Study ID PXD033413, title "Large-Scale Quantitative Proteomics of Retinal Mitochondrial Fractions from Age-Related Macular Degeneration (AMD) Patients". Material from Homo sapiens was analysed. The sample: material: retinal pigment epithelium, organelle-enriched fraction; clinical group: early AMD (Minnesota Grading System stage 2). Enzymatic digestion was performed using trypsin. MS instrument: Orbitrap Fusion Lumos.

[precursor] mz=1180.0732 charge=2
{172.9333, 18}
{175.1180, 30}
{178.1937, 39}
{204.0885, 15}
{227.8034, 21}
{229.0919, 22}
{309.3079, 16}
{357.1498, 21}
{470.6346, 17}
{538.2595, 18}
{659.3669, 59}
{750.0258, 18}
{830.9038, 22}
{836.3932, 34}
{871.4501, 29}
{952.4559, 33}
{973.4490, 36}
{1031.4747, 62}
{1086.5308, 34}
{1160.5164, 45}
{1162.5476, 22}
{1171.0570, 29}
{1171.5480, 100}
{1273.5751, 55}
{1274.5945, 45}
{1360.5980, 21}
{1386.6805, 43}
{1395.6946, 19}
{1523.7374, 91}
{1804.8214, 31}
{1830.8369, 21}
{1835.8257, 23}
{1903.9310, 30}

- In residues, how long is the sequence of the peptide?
  21 residues long.

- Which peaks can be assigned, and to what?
  175.1180	y(1)
659.3669	y(5)
871.4501	y(7)
1031.4747	y(8)
1160.5164	y(9)
1386.6805	y(11)
1523.7374	y(12)
830.9038	y(13) 2+
1903.9310	y(16)
952.4559	y(16) 2+
229.0919	b(2)
357.1498	b(4)
836.3932	b(9)
973.4490	b(10)
1086.5308	b(11)
538.2595	b(6)-NH3
1171.0570	precursor-H2O 2+
1171.5480	precursor-NH3 2+

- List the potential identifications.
  NNAGVVSGHHLLEC[Carbamidomethyl]PDELIER
Assignment confidence: high, 99%

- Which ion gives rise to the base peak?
  What appears at m/z 1171.5480 is precursor-NH3 2+, namely the whole peptide after loss of ammonia.

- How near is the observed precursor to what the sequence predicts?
  Theory gives m/z 1180.0766; the error is then -2.9 ppm.

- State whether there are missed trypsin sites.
  No.